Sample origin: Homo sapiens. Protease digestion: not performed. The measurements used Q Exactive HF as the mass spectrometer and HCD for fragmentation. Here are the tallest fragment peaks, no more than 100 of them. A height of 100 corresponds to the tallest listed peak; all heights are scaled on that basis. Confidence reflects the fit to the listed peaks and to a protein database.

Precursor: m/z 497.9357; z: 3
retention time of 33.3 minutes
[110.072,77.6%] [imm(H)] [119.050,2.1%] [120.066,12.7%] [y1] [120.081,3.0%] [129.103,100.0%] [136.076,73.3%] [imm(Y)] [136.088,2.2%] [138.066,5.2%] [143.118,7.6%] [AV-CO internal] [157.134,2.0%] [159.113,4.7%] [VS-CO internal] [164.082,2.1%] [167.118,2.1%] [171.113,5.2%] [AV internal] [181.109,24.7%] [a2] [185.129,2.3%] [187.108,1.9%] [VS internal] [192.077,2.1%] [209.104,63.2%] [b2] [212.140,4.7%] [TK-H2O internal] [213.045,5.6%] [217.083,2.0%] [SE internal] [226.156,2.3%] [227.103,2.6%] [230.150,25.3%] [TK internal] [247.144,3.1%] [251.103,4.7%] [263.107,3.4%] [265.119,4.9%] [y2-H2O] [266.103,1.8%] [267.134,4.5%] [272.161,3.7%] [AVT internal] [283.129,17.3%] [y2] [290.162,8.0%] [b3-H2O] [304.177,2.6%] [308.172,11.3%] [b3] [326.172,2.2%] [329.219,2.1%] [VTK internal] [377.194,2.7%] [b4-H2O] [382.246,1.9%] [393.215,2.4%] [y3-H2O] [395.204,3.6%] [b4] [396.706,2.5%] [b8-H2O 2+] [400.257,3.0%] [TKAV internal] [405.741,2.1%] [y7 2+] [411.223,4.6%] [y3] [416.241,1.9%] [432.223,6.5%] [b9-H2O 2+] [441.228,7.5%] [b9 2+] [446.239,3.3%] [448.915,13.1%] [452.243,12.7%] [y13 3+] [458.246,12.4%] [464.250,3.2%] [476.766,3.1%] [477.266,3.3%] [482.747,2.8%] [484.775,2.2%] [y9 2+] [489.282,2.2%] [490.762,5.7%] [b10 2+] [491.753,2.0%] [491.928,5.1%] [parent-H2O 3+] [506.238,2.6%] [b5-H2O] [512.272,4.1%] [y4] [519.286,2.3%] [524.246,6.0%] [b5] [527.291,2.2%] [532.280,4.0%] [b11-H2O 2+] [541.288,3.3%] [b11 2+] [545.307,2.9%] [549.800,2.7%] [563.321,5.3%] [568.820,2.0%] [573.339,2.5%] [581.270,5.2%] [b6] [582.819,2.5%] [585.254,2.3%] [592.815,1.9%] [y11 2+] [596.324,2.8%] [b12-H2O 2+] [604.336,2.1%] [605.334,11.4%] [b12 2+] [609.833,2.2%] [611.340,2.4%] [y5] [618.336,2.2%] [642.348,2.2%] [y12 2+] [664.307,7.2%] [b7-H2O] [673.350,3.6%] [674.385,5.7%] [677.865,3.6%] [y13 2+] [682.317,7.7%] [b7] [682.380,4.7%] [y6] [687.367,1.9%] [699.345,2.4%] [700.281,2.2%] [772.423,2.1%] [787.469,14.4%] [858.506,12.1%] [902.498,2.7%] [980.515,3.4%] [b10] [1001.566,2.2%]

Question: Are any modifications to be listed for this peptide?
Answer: Modifications to report: none.

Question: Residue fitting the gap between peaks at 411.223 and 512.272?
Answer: Here the gap is 101.049, a match for threonine (T) with its residue mass of 101.048.

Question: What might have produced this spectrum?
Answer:
1. HAVSEGTKAVTKYT	0.99